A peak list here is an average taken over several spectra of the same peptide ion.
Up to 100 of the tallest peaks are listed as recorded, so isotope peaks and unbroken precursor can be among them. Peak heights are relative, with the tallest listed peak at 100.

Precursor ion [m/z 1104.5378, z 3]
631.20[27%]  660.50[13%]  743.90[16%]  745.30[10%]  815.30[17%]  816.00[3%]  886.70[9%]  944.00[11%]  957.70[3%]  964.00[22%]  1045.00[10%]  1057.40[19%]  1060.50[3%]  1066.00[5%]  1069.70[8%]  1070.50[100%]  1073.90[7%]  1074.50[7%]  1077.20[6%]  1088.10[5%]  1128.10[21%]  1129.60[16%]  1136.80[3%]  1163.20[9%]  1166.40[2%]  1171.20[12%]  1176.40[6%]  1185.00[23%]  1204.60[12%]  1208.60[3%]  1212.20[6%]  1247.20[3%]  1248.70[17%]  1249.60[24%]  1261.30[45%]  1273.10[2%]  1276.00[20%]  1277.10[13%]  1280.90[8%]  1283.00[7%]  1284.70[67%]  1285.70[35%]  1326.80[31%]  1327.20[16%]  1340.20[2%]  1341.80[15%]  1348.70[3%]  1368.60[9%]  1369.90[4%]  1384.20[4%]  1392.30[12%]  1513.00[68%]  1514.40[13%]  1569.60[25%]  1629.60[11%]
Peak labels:
* 631.20 = b6
* 815.30 = b8
* 1057.40 = b10
* 1070.50 = y18(2+)
* 1074.50 = y9
* 1128.10 = y19(2+)
* 1163.20 = b21(2+)
* 1185.00 = y20(2+)
* 1204.60 = b22-H2O(2+)
* 1249.60 = y21(2+)
* 1261.30 = b23-H2O(2+)
* 1284.70 = y22(2+)
* 1326.80 = b24(2+)
* 1368.60 = b13-H2O
* 1392.30 = b25(2+)
* 1513.00 = b27(2+)
* 1569.60 = b28(2+)
* 1629.60 = b15
Possible identities: {"Q(-17.03)AFDDAIAELDTLNEDSYKDSTLIMQLLR": "confident, 99%"}
Modifications: cyclisation to pyroglutamate on Q1; Calculated mass: 3310.5915 Da; Intensity explained: 61%; Protein match: 14-3-3 protein eta (Ywhah, P68511); Position in protein: 199-227; Taxon: Rattus norvegicus

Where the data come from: The biological source of the sample is Rattus norvegicus. The peptide ions were fragmented by CID. Low-resolution MS/MS; allow 0.5 m/z on fragment masses.